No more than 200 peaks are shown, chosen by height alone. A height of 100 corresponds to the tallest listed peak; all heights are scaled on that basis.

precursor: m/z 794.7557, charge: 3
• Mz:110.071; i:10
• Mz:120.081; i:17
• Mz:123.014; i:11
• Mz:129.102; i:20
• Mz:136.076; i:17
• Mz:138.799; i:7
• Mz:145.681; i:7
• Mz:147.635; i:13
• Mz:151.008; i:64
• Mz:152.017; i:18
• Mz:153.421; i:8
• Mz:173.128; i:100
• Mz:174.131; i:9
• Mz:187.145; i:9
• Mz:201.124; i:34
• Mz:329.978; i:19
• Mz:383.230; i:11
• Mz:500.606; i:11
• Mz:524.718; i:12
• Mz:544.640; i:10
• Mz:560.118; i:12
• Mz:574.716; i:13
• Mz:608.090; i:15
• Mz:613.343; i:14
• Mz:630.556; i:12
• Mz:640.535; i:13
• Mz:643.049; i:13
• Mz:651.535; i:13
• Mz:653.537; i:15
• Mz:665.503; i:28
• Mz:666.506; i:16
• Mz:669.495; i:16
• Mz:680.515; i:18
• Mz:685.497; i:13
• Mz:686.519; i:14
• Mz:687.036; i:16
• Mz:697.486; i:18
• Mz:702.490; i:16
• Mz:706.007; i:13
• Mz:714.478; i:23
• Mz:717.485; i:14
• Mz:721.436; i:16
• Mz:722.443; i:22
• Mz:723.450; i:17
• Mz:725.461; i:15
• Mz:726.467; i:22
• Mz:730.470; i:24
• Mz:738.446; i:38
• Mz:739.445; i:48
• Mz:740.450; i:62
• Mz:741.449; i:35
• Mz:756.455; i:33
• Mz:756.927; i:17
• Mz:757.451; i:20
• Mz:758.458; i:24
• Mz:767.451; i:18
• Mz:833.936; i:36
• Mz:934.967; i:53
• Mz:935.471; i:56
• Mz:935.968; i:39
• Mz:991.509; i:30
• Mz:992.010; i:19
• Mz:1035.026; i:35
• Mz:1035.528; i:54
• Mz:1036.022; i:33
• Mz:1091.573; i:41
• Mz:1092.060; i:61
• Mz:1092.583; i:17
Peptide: SILSISDEAARAQALNEHLSTR
Posterior probability: 0.90
Close rivals: none found
Elemental formula: C99H168N32O36
Calculated monoisotopic mass: 2381.2299 Da
Mass error: +6.4 ppm
Intensity explained: 35%
Backbone bonds with an ion: 6 of 21
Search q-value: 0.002
Residues whose order the peaks leave open: S1-I2, S6-D7, E8-E17, H18-R22
Matched peaks: 613.343 is y5, 833.936 is y15 2+, 934.967 is y17 2+, 991.509 is y18 2+, 1035.026 is y19 2+, 1091.573 is y20 2+, 201.124 is b2, 383.230 is b4-H2O, 173.128 is a2, 110.071 is immonium H, 174.131 is a2 iso1, 935.471 is y17 2+ iso1, 935.968 is y17 2+ iso2, 992.010 is y18 2+ iso1, 1035.528 is y19 2+ iso1, 1036.022 is y19 2+ iso2

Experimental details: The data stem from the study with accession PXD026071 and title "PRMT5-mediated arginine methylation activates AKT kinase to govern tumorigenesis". Taxonomy: Homo sapiens. Experimental condition: strain: HEK293T; material: cells; genotype: HA-AKT1 overexpression; time: 48 h post transfection; extract: HA immunoprecipitation, AKT1 gel band. Proteolysis was carried out with trypsin. Which instrument and fragmentation? Orbitrap Fusion Lumos and HCD.